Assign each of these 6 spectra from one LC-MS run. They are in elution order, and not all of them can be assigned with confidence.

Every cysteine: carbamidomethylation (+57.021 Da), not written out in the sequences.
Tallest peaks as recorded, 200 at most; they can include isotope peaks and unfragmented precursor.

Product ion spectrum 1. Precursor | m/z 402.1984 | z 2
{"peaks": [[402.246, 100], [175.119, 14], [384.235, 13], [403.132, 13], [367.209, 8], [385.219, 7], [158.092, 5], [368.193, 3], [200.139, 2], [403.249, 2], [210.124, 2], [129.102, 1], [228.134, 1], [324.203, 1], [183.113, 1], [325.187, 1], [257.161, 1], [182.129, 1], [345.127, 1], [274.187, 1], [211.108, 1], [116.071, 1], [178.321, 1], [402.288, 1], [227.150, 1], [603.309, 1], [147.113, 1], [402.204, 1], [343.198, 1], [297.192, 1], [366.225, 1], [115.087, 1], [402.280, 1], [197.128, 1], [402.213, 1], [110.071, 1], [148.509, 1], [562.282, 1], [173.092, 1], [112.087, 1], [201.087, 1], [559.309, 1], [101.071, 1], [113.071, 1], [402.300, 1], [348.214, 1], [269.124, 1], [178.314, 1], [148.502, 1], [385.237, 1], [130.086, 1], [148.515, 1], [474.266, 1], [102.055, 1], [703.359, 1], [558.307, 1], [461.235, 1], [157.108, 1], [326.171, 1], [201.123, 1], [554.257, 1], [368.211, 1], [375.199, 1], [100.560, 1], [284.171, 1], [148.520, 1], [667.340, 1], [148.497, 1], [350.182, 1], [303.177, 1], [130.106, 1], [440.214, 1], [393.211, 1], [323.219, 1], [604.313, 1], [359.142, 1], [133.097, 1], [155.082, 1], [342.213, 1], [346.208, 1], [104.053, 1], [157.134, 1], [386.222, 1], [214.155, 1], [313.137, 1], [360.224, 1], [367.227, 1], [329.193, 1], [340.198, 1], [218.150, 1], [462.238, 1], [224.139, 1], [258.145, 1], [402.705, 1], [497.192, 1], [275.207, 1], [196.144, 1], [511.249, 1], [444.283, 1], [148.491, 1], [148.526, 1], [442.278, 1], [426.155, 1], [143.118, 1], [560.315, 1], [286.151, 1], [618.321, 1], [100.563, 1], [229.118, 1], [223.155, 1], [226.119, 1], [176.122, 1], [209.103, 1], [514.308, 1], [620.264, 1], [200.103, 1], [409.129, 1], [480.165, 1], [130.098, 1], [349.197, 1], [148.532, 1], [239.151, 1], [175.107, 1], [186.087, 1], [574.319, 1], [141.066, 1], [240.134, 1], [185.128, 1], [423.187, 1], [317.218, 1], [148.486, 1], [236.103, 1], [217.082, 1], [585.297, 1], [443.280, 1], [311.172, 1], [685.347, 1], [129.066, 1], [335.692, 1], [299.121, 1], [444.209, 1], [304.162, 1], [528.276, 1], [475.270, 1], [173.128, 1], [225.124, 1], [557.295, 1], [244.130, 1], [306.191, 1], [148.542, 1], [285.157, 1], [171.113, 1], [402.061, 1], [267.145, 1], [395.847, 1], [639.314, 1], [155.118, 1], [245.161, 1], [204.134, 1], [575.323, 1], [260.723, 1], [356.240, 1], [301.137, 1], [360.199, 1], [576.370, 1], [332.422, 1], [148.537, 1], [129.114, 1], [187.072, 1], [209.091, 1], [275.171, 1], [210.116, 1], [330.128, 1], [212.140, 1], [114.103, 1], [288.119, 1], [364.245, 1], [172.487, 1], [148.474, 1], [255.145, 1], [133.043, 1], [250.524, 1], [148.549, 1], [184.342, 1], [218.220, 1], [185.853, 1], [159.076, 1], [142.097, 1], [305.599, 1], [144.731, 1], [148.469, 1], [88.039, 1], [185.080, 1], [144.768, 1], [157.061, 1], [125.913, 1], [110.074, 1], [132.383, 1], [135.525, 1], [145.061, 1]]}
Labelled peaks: 175.119 y1; 304.162 y2; 375.199 y3; 474.266 y4; 603.309 y5; 201.087 b2; 330.128 b3; 157.108 y1-H2O; 158.092 y1-NH3; 286.151 y2-H2O; 585.297 y5-H2O; 173.092 a2; 102.055 immonium E; 112.087 immonium R-NH3; 129.114 immonium R; 176.122 y1 isotope; 475.270 y4 isotope; 604.313 y5 isotope
Peptide matches:
1. AEEVAER 25%
2. other 75%

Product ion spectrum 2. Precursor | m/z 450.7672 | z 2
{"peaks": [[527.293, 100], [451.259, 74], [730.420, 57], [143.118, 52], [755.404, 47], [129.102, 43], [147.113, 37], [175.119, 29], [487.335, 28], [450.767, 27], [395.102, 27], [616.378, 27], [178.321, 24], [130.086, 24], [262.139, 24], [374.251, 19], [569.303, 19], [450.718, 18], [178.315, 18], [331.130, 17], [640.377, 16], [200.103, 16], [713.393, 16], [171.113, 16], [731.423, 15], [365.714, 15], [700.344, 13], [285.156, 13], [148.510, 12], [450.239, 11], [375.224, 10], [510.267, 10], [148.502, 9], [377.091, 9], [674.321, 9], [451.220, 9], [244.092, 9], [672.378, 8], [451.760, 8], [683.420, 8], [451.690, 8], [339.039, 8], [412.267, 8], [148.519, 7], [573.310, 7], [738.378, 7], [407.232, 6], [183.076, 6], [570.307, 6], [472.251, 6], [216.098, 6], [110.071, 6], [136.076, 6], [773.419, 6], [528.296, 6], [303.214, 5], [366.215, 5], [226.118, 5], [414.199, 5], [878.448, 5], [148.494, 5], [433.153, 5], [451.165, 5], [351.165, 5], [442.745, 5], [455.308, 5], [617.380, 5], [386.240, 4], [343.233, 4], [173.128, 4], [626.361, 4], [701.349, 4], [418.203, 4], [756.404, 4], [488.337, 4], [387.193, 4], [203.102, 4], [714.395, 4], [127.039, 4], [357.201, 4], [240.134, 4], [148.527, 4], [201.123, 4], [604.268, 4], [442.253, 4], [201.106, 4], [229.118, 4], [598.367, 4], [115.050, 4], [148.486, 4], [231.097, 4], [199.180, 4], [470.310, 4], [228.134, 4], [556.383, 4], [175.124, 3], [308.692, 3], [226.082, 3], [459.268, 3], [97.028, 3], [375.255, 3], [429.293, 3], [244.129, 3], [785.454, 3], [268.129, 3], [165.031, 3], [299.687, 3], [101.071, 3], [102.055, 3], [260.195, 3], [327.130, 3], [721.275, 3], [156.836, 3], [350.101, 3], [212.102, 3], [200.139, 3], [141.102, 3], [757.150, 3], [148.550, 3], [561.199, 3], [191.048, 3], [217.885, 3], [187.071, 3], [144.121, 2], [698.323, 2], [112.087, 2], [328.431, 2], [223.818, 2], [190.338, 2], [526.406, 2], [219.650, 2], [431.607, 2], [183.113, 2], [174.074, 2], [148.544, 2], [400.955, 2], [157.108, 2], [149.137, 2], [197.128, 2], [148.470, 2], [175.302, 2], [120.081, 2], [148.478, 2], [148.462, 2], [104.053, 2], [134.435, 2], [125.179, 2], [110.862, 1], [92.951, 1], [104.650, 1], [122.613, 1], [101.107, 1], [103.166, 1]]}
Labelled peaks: 175.119 y1; 303.214 y2; 374.251 y3; 487.335 y4; 616.378 y5; 308.692 y5 2+; 730.420 y6; 365.714 y6 2+; 171.113 b2; 285.156 b3; 414.199 b4; 157.108 y1-H2O; 470.310 y4-NH3; 598.367 y5-H2O; 299.687 y5-H2O 2+; 713.393 y6-NH3; 357.201 y6-NH3 2+; 268.129 b3-NH3; 143.118 a2; 442.253 precursor-NH3 2+; 450.767 precursor 2+; 101.107 immonium K; 102.055 immonium E; 112.087 immonium R-NH3; 144.121 a2 isotope; 366.215 y6 2+ isotope; 375.255 y3 isotope; 488.337 y4 isotope; 617.380 y5 isotope; 714.395 y6-NH3 isotope; 731.423 y6 isotope
Peptide matches:
1. GLNEIAKR 90%
Mods: none

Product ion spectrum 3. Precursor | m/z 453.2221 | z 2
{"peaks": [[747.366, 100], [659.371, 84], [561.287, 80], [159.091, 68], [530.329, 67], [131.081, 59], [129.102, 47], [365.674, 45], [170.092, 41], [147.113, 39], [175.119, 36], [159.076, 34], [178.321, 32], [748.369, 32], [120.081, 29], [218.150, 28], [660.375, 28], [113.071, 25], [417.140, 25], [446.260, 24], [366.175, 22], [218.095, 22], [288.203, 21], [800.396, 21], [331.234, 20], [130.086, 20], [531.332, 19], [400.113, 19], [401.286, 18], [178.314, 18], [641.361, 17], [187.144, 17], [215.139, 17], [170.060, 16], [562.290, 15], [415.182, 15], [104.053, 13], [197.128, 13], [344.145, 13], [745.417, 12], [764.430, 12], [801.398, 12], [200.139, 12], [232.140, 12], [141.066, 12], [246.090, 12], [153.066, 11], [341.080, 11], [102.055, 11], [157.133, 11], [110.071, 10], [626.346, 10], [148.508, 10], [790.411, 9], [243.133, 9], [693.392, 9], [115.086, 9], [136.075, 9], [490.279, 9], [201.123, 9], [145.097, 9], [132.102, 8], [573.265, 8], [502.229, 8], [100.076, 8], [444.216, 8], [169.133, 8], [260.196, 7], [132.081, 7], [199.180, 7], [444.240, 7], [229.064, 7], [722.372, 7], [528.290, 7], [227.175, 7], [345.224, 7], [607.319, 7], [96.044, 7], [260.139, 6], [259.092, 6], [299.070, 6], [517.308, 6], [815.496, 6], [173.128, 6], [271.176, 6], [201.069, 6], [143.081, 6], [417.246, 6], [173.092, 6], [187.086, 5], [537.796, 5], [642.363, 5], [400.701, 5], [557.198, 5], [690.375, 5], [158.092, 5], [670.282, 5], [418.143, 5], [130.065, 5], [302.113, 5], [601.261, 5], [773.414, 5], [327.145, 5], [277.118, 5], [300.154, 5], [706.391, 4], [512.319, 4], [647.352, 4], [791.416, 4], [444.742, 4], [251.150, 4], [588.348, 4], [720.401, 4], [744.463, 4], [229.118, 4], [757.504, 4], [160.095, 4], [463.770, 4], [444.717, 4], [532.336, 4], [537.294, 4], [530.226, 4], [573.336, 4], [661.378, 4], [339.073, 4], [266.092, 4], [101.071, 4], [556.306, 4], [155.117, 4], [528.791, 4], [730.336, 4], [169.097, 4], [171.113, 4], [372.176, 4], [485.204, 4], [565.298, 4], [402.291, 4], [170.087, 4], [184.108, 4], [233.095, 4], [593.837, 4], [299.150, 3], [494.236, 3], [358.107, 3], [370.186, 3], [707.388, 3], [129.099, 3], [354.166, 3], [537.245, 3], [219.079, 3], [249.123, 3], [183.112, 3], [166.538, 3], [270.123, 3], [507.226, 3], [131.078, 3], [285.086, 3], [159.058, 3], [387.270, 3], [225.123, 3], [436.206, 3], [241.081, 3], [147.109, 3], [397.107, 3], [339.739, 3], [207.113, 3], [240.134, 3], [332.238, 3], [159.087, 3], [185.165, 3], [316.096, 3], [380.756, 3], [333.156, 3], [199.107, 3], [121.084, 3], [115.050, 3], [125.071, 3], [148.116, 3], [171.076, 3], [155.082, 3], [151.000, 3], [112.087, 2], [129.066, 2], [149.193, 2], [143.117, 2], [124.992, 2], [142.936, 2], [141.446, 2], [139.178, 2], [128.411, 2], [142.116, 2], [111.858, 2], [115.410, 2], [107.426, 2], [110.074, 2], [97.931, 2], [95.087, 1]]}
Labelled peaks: 147.113 y1; 218.150 y2; 331.234 y3; 446.260 y4; 561.287 y5; 747.366 y6; 159.076 b2; 129.102 y1-H2O; 130.086 y1-NH3; 200.139 y2-H2O; 201.123 y2-NH3; 730.336 y6-NH3; 365.674 y6-NH3 2+; 141.066 b2-H2O; 327.145 b3-H2O; 557.198 b5-H2O; 670.282 b6-H2O; 131.081 a2; 444.216 precursor-H2O 2+; 300.154 DLA internal; 344.145 DDL internal; 415.182 DDLA internal; 417.140 WDD internal; 530.226 WDDL internal; 159.091 immonium W; 148.116 y1 isotope; 160.095 immonium W isotope; 332.238 y3 isotope; 366.175 y6-NH3 2+ isotope; 418.143 WDD internal isotope; 444.717 precursor-H2O 2+ isotope; 562.290 y5 isotope; 748.369 y6 isotope
Peptide matches:
1. GTWDDLAK 98%
Mods: none

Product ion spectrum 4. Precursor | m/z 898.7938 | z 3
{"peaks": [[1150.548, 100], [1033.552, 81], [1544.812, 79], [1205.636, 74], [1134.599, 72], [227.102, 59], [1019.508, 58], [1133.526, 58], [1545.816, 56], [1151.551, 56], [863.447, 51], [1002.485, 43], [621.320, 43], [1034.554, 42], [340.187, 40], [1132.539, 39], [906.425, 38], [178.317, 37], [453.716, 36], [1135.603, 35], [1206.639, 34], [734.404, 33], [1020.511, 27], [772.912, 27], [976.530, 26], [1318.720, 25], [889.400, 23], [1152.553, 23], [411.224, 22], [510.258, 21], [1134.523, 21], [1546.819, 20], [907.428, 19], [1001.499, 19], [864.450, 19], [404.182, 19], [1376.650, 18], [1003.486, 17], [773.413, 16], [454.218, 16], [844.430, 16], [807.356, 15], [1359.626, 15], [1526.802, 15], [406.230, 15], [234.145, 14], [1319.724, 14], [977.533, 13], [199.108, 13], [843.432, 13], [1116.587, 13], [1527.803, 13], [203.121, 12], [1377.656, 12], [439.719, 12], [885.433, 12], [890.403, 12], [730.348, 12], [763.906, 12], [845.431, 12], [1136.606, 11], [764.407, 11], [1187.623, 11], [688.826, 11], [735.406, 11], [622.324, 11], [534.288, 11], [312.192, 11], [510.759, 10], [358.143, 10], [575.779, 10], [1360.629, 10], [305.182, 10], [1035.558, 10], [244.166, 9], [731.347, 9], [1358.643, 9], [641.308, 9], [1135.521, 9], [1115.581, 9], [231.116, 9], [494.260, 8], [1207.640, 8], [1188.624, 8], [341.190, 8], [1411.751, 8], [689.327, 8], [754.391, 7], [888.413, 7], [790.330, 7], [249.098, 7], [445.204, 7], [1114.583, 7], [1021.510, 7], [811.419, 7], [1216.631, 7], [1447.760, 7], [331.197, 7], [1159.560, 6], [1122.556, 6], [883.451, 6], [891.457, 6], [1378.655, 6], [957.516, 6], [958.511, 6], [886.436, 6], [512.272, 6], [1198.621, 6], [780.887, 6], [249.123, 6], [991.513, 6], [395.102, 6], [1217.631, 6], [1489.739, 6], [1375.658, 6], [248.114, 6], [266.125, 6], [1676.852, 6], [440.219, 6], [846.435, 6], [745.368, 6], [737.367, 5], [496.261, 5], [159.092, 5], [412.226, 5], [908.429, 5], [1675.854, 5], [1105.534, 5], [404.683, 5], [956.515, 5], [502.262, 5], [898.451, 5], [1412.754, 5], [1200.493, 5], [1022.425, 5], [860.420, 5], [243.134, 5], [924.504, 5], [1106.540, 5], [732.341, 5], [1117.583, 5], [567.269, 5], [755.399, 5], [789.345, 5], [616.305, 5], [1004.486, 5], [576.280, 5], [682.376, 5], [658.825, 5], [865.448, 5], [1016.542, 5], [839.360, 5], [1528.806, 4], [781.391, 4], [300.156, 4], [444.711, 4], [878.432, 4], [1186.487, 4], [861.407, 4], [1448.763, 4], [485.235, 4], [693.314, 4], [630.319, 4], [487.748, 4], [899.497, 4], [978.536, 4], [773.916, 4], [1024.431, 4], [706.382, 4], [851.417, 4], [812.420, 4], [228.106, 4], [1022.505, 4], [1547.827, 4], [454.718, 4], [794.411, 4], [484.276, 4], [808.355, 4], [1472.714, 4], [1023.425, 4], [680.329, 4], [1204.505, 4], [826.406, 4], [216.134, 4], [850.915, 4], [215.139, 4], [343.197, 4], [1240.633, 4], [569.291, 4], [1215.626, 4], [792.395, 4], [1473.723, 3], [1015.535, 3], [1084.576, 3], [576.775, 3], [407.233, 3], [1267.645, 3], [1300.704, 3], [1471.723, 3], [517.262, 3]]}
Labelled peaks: 234.145 y2; 305.182 y3; 406.230 y4; 534.288 y5; 621.320 y6; 734.404 y7; 863.447 y8; 976.530 y9; 1033.552 y10; 1134.599 y11; 1205.636 y12; 1318.720 y13; 1447.760 y14; 1544.812 y15; 772.912 y15 2+; 1675.854 y16; 266.125 b2; 693.314 b6; 807.356 b7; 404.182 b7 2+; 906.425 b8; 453.716 b8 2+; 1019.508 b9; 510.258 b9 2+; 1150.548 b10; 575.779 b10 2+; 1376.650 b12; 688.826 b12 2+; 1489.739 b13; 745.368 b13 2+; 780.887 b14 2+; 216.134 y2-H2O; 517.262 y5-NH3; 1015.535 y10-H2O; 1116.587 y11-H2O; 1187.623 y12-H2O; 1300.704 y13-H2O; 1526.802 y15-H2O; 763.906 y15-H2O 2+; 248.114 b2-H2O; 249.098 b2-NH3; 789.345 b7-H2O; 790.330 b7-NH3; 888.413 b8-H2O; 889.400 b8-NH3; 444.711 b8-H2O 2+; 445.204 b8-NH3 2+; 1001.499 b9-H2O; 1002.485 b9-NH3; 1132.539 b10-H2O; 1133.526 b10-NH3; 567.269 b10-NH3 2+; 1358.643 b12-H2O; 1359.626 b12-NH3; 1471.723 b13-H2O; 1472.714 b13-NH3; 850.915 b16-H2O 2+; 878.432 a8; 991.513 a9; 1122.556 a10; 199.108 PE-CO internal; 215.139 EI-CO internal; 227.102 PE internal; 243.134 EI internal; 300.156 GLE internal; 340.187 PEI internal; 343.197 IATG internal; 358.143 MPE internal; 411.224 PEIA internal; 512.272 PEIAT internal; 569.291 PEIATG internal; 641.308 PGCINV internal; 228.106 PE internal isotope; 341.190 PEI internal isotope; 404.683 b7 2+ isotope; 407.233 y4 isotope; 412.226 PEIA internal isotope; 454.218 b8 2+ isotope; 454.718 b8 2+ 2nd isotope; 510.759 b9 2+ isotope; 576.280 b10 2+ isotope; 622.324 y6 isotope; 689.327 b12 2+ isotope; 735.406 y7 isotope; 764.407 y15-H2O 2+ isotope; 773.413 y15 2+ isotope; 773.916 y15 2+ 2nd isotope; 781.391 b14 2+ isotope; 808.355 b7 isotope; 851.417 b16-H2O 2+ isotope; 864.450 y8 isotope; 865.448 y8 2nd isotope; 890.403 b8-NH3 isotope; 907.428 b8 isotope; 908.429 b8 2nd isotope; 977.533 y9 isotope; 978.536 y9 2nd isotope; 1003.486 b9-NH3 isotope; 1004.486 b9-NH3 2nd isotope; 1020.511 b9 isotope; 1021.510 b9 2nd isotope; 1022.505 b9 3rd isotope; 1034.554 y10 isotope; 1035.558 y10 2nd isotope; 1117.583 y11-H2O isotope; 1134.523 b10-NH3 isotope; 1135.521 b10-NH3 2nd isotope; 1135.603 y11 isotope; 1136.606 y11 2nd isotope; 1151.551 b10 isotope; 1152.553 b10 2nd isotope; 1188.624 y12-H2O isotope; 1206.639 y12 isotope; 1207.640 y12 2nd isotope; 1319.724 y13 isotope; 1360.629 b12-NH3 isotope; 1377.656 b12 isotope; 1378.655 b12 2nd isotope; 1448.763 y14 isotope; 1473.723 b13-NH3 isotope; 1527.803 y15-H2O isotope; 1528.806 y15-H2O 2nd isotope; 1545.816 y15 isotope; 1546.819 y15 2nd isotope; 1547.827 y15 3rd isotope; 1676.852 y16 isotope
Peptide matches:
1. QHPGCINVLMPEIATGLELSQTASK 99%
Mods: only the fixed ones

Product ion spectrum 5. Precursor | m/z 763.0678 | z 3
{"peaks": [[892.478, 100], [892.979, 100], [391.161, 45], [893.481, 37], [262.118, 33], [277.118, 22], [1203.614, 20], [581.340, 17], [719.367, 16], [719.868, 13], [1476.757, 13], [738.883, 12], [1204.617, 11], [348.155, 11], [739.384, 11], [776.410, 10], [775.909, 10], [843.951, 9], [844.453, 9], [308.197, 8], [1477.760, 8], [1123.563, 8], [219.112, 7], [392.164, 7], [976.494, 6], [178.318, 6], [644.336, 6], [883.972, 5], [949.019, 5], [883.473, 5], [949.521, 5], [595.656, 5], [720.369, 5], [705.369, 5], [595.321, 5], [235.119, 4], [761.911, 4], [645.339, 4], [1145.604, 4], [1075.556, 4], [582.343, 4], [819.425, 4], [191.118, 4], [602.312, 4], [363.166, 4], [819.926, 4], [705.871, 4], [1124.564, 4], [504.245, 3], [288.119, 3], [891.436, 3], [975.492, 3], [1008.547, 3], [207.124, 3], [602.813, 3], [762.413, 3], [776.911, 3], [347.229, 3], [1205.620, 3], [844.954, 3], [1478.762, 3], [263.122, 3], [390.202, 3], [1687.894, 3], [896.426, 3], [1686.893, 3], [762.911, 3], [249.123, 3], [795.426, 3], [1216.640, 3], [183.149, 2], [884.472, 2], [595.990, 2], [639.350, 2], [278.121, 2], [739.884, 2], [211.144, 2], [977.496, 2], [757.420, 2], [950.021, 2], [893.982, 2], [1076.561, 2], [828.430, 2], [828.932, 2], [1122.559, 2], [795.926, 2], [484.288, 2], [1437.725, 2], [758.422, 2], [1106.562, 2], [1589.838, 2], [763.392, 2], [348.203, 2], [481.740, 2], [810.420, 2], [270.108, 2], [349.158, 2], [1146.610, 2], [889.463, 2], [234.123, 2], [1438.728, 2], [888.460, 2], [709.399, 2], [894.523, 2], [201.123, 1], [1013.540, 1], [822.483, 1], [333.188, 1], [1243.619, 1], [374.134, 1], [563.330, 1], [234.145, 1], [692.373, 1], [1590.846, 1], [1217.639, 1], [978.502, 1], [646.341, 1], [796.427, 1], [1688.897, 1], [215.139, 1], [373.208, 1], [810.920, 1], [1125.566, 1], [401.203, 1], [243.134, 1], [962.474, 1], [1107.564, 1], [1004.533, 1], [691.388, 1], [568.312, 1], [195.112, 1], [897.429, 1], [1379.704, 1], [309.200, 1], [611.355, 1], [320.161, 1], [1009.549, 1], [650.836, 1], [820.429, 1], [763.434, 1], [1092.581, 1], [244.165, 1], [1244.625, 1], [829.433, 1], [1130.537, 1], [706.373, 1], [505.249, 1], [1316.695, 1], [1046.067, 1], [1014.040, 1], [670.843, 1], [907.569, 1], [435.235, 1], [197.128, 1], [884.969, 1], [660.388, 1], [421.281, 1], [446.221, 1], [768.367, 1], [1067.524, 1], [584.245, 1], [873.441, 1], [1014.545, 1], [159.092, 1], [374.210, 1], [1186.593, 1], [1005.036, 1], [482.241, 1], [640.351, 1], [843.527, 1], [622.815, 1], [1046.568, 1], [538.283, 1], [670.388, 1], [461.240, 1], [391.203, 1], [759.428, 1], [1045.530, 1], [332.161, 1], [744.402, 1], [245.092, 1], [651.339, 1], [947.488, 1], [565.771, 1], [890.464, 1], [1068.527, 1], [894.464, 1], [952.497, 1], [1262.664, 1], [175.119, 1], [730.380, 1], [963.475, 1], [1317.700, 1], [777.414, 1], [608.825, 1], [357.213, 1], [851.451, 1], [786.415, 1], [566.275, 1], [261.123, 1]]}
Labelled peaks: no assignments
Peptide matches: no reliable match

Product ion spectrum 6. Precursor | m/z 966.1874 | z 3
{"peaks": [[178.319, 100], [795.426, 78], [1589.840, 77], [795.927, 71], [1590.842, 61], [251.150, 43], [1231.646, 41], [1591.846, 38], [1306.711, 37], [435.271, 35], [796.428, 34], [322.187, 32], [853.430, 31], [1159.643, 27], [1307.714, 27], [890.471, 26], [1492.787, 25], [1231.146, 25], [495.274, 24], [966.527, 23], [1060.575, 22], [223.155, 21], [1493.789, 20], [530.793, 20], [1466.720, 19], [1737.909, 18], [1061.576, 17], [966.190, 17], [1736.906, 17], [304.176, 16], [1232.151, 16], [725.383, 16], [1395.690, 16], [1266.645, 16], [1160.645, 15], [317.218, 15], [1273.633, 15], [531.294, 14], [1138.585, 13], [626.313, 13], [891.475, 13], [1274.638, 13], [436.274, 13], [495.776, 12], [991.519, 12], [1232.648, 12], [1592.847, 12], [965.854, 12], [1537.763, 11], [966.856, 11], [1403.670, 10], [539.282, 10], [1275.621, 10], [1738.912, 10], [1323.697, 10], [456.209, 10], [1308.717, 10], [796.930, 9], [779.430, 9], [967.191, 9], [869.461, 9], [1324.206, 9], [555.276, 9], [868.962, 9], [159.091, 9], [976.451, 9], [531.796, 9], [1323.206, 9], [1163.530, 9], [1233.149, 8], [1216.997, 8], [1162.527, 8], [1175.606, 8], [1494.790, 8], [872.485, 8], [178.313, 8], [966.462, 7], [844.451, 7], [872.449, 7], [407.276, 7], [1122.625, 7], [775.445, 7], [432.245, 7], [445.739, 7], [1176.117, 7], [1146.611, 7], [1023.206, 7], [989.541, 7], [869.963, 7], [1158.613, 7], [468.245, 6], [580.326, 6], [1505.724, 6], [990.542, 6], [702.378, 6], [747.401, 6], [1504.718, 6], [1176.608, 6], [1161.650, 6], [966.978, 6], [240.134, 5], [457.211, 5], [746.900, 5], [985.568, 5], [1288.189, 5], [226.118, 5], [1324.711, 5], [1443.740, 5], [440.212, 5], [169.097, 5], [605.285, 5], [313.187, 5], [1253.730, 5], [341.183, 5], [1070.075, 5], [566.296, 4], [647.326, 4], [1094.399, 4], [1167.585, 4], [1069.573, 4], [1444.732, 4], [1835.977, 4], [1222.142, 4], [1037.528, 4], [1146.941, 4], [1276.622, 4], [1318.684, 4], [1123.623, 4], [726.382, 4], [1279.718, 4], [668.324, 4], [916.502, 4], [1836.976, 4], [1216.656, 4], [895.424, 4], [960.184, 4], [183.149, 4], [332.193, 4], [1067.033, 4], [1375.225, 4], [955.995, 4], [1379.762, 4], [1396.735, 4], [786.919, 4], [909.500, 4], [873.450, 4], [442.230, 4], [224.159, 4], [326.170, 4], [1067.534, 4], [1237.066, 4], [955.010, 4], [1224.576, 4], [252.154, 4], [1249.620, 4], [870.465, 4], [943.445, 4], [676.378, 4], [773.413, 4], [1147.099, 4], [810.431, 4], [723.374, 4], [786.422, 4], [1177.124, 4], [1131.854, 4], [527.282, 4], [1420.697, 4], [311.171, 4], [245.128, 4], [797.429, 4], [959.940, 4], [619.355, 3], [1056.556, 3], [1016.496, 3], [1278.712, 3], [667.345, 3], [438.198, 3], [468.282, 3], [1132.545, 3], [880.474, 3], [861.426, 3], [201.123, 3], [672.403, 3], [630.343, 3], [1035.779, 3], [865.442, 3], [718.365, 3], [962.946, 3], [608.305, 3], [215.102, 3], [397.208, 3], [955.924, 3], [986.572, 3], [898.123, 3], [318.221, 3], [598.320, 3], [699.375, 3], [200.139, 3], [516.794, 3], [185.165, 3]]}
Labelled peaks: no assignments
Peptide matches: unknown

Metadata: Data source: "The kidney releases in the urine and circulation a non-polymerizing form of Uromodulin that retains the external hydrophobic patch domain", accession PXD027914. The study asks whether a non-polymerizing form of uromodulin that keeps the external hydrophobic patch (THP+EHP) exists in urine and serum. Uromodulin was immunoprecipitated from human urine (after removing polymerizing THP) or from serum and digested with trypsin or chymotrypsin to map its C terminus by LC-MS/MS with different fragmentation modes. Experimental condition: organism: Homo sapiens; method: Orbitrap Fusion Lumos, trypsin digest, EThcD. The enzyme used for digestion was trypsin. These are HCD spectra.